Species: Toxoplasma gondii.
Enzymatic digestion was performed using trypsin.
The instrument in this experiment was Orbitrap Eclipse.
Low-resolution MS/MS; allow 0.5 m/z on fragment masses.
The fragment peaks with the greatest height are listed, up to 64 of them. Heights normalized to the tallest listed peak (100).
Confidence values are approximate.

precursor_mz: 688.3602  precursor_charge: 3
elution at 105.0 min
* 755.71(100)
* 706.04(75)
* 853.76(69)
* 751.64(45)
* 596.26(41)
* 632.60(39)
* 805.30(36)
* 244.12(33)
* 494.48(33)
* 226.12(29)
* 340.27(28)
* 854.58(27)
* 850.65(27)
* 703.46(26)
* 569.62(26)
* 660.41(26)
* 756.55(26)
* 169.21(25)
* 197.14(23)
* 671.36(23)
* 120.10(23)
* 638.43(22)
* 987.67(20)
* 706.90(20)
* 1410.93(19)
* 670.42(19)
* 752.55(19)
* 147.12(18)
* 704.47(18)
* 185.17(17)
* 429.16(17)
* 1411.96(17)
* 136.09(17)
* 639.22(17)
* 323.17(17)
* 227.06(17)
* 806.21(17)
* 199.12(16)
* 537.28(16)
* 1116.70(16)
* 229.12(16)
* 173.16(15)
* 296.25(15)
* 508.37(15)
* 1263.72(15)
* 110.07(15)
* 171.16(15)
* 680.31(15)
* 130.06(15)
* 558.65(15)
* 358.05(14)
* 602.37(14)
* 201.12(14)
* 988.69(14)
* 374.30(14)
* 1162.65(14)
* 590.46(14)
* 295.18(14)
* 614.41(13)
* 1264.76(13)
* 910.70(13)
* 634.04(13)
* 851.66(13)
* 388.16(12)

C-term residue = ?
The residue is lysine (K).

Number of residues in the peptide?
It contains 17 residues.

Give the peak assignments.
{"147.12": "y1 +K", "374.30": "y3 +NI", "638.43": "y5 +TY", "751.64": "y6 +L", "850.65": "y7 +V", "987.67": "y8 +H", "494.48": "y8 2+", "1116.70": "y9 +E", "1263.72": "y10 +F", "632.60": "y10 2+", "1410.93": "y11 +F", "706.04": "y11 2+", "755.71": "y12 2+ +V", "805.30": "y13 2+ +V", "853.76": "y14 2+ +P", "569.62": "y14 3+", "910.70": "y15 2+ +N", "244.12": "b2 +EN", "358.05": "b3 +N", "226.12": "b2-H2O", "340.27": "b3-H2O", "110.07": "H immonium", "120.10": "F immonium", "136.09": "Y immonium", "752.55": "y6 iso1", "851.66": "y7 iso1", "988.69": "y8 iso1", "1264.76": "y10 iso1", "1411.96": "y11 iso1"}

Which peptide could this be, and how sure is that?
ENNPVVFFEHVLTYNIK (prob. 99%)